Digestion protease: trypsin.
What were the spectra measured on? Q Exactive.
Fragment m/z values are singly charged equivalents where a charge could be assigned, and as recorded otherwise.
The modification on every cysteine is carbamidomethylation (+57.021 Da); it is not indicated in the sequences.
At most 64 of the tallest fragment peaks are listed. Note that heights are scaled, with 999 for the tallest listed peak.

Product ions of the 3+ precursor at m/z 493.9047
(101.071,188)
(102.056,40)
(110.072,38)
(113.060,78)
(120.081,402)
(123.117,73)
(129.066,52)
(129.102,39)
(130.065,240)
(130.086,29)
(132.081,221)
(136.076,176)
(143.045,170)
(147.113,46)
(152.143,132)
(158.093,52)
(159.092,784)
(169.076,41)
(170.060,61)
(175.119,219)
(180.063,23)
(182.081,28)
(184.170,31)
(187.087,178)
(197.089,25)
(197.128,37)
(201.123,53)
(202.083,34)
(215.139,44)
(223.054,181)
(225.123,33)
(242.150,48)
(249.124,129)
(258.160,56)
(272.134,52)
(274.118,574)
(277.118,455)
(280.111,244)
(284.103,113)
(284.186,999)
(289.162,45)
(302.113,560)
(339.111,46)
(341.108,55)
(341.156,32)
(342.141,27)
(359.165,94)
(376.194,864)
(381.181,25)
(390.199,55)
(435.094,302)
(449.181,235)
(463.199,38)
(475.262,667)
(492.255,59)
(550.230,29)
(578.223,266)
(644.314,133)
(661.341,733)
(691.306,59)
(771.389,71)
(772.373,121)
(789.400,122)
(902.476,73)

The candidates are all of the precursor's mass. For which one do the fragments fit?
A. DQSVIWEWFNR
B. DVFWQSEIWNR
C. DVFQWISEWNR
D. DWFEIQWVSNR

D, peptide DWFEIQWVSNR. Matches among the b and y ions: 2 for A, 2 for B, 4 for C and 11 for D.

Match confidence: 99%
What each peak is:
175.119	y1
289.162	y2
376.194	y3
475.262	y4
661.341	y5
789.400	y6
902.476	y7
302.113	b2
449.181	b3
578.223	b4
691.306	b5
158.093	y1-NH3
272.134	y2-NH3
359.165	y3-NH3
644.314	y5-NH3
771.389	y6-H2O
772.373	y6-NH3
284.103	b2-H2O
274.118	a2
550.230	a4
202.083	internal SN
242.150	internal IQ
249.124	internal FE-CO
277.118	internal FE
390.199	internal FEI
463.199	internal WFE
101.071	imm(Q)
102.056	imm(E)
120.081	imm(F)
159.092	imm(W)